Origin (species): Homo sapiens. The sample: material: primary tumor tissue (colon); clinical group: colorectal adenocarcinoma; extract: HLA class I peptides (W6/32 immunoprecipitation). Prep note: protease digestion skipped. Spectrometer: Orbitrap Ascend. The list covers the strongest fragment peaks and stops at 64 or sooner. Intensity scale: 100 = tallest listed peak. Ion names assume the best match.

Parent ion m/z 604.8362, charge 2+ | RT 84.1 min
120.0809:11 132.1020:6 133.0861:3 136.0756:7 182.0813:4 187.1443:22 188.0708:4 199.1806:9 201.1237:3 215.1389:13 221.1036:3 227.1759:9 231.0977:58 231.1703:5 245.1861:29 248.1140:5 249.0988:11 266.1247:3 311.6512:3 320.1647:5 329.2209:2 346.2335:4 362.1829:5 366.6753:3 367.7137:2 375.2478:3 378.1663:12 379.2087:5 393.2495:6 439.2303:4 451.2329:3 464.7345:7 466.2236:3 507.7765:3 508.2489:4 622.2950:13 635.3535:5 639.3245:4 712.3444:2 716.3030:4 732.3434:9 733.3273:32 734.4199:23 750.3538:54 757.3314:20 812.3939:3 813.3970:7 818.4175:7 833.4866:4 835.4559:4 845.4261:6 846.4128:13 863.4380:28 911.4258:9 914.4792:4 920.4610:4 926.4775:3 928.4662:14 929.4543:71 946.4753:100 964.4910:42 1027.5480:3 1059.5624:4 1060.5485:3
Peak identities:
132.1020  y1+
245.1861  y2+
346.2335  y3+
266.1247  b2+
379.2087  b3+
508.2489  b4+
622.2950  b5+
311.6512  b5++
750.3538  b6+
863.4380  b7+
964.4910  b8+
227.1759  y2-H2O+
248.1140  b2-H2O+
249.0988  b2-NH3+
362.1829  b3-NH3+
732.3434  b6-H2O+
733.3273  b6-NH3+
366.6753  b6-H2O++
845.4261  b7-H2O+
846.4128  b7-NH3+
946.4753  b8-H2O+
1059.5624  b9-H2O+
1060.5485  b9-NH3+
187.1443  LT-CO internal
215.1389  LT internal
ID: QHLENQLTLL
Posterior probability: 99%
Mods: none
Backbone bonds with an ion: 8 of 9
Source protein: Phospholipid-transporting ATPase VB (ATP10B, O94823)
Location: 875-884
Taxon: Homo sapiens
Measured neutral mass: 1207.658 Da
Order not shown by the fragments: Q1-H2